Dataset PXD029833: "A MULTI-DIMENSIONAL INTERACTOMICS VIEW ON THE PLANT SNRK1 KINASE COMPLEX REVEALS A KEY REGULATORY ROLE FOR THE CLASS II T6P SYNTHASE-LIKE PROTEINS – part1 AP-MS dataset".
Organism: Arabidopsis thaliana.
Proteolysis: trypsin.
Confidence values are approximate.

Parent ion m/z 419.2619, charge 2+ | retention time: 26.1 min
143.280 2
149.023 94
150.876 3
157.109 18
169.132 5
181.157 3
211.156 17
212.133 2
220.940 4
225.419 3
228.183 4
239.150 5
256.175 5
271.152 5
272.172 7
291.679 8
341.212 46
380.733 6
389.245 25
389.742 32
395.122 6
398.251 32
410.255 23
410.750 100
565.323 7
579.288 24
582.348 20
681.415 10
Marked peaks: 157.109 = y1-H2O, 228.183 = a2, 239.150 = b2-NH3, 256.175 = b2, 272.172 = y2, 291.679 = y5(2+), 341.212 = y6(2+), 410.255 = b4, 410.750 = p-NH3(2+), 565.323 = y5-NH3, 582.348 = y5, 681.415 = y6
ID: RVPGRPR, probability 95%
PTMs: none
Calculated mass: 836.5093 Da
Precursor error: -0.1 ppm
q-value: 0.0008
Measured neutral mass: 836.509 Da
Order taken from the database: P3-G4, P6-R7